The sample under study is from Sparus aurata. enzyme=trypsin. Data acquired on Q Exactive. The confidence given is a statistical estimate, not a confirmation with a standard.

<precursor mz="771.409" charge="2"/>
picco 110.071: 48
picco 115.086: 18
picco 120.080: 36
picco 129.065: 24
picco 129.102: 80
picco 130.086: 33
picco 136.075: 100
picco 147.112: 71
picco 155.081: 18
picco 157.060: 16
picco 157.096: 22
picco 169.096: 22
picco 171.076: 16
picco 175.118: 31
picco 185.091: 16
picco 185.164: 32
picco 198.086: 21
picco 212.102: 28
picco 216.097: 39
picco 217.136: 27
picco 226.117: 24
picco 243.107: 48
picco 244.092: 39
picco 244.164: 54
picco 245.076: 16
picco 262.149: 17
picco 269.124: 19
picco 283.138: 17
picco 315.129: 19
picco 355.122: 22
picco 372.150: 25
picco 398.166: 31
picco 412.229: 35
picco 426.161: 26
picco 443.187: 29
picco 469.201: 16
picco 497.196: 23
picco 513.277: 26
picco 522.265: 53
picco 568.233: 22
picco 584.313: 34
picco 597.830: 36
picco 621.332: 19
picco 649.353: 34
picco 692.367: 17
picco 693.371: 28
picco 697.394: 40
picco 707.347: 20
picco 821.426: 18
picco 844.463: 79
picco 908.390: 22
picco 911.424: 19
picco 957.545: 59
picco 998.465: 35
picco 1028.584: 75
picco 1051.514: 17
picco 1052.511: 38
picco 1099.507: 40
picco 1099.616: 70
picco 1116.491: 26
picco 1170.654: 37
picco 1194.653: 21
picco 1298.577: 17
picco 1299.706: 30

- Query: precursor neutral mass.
  Multiplying (m/z − 1.00728) by 2 gives a neutral mass of 1540.803 Da.

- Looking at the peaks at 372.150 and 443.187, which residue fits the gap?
  Difference 71.037, in line with alanine (A) (residue mass 71.037).

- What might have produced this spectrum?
  AGNEAAALFLATHGAK 99%

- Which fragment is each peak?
  129.102 is y1-H2O; 844.463 is y8; 1028.584 is y10; 147.112 is y1; 1099.616 is y11; 957.545 is y9; 110.071 is immonium H; 243.107 is b3; 697.394 is y7; 244.092 is internal NE; 216.097 is internal NE-CO; 1170.654 is y12; 120.080 is immonium F; 412.229 is y4; 584.313 is y6; 130.086 is y1-NH3; 1299.706 is y13; 443.187 is b5; 513.277 is y5; 426.161 is b5-NH3; 372.150 is b4; 129.065 is b2; 497.196 is b6-NH3; 568.233 is b7-NH3; 355.122 is b4-NH3; 315.129 is internal NEA

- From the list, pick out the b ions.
  b2, b3, b4 and b5.